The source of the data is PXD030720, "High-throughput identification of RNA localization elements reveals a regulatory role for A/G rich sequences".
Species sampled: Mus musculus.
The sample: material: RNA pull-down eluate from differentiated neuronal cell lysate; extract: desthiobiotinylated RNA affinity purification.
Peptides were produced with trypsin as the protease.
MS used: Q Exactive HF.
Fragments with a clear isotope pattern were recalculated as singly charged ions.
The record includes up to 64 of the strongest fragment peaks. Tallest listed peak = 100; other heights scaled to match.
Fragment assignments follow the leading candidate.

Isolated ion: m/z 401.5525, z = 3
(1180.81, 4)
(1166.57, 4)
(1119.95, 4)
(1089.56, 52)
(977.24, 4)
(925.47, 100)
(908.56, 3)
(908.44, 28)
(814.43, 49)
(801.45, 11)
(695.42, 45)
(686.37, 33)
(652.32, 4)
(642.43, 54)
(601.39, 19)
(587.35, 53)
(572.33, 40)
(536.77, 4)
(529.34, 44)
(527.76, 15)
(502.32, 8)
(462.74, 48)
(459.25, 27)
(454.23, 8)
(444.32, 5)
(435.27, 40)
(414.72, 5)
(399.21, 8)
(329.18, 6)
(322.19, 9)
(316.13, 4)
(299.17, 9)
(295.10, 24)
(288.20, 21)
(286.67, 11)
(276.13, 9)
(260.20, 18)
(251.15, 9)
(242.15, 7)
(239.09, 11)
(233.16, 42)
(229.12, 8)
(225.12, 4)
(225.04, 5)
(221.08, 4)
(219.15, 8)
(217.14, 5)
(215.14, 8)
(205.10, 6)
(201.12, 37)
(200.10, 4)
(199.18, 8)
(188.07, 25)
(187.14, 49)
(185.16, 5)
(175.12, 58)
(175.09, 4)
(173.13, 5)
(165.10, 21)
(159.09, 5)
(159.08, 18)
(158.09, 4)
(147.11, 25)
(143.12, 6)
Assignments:
ion	m/z
y1-17	158.09
y1	175.12
a2	233.16
y4(2+)	286.67
y2	288.20
y6-17(2+)	399.21
y3	435.27
y8-17(2+)	536.77
y4	572.33
y5	686.37
y6	814.43
y7-17	925.47
y8	1089.56
Putative IDs:
  IFQQNHFIR | 99%
Modifications: none
Chemical formula: C56H83N17O13
Cleavages seen: 7 of 8
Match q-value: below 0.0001
Neutral mass: 1201.636 Da